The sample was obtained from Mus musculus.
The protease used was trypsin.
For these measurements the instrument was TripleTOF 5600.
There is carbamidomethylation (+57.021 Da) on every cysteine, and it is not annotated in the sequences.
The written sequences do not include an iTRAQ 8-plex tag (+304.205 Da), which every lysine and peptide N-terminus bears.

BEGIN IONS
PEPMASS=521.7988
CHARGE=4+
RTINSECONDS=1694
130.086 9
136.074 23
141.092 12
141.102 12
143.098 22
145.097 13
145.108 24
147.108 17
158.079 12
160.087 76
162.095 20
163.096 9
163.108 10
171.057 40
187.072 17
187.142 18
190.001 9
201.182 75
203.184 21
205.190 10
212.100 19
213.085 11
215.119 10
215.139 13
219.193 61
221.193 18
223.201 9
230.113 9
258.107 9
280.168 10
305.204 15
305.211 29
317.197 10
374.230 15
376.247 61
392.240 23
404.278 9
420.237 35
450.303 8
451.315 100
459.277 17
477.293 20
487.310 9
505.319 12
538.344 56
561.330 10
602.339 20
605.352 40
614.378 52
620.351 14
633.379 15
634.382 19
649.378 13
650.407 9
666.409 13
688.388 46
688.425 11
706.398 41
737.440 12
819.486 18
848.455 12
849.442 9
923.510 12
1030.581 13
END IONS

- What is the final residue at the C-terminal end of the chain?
  That is lysine (K).

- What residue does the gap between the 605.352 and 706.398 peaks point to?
  Observed 101.046, residue mass 101.048, matched to threonine (T).

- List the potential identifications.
  ATQTLQTLGEAQSK, 0.99

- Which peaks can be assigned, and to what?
  y1 at 451.315, b1 at 376.247, y2 at 538.344, b4-H2O at 688.388, b4 at 706.398, b3 at 605.352, whole tag at 305.211, b2 at 477.293, b5 at 819.486, y3 at 666.409, b7-H2O at 1030.581, y3-NH3 at 649.378, y6 at 923.510, y4 at 737.440, internal GEA at 258.107